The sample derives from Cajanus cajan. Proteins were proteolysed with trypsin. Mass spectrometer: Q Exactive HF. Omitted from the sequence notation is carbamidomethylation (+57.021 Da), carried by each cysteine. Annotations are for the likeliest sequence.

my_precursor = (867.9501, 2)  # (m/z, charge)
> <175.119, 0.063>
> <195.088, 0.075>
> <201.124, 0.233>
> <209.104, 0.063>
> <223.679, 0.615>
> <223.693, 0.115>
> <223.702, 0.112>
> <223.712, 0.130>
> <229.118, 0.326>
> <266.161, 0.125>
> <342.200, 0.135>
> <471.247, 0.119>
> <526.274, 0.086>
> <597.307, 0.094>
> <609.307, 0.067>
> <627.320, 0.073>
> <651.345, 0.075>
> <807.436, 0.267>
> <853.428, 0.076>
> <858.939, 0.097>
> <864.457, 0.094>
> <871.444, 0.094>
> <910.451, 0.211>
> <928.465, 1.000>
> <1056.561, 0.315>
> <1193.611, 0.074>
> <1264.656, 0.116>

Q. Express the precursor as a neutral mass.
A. The value is 1733.886 Da, the product of (m/z − 1.00728) and 2.

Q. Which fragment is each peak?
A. y5 526.274, y6 +T 627.320, y8 +PF 871.444, y9 +G 928.465, y10 +K 1056.561, y11 +H 1193.611, y11++ 597.307, y12 +A 1264.656, b2 +DI 229.118, b3 +L 342.200, b4 +E 471.247, b7 +AHK 807.436, b8 +G 864.457, y2-H2O 266.161, y6-H2O 609.307, y8-H2O 853.428, y9-H2O 910.451, a2 201.124, precursor-H2O++ 858.939, int GH 195.088, int AH 209.104

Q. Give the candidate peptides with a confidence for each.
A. {"DILEAHKGPFTGQGHK": 0.99}

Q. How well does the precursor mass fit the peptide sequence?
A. theoretical_mz=867.9497; error=+0.4 ppm.

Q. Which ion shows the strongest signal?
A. The signal at m/z 928.465 is annotated y9: the last 9 residues (GPFTGQGHK), charge 1+.

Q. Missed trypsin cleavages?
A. The sequence shows 1: after K7.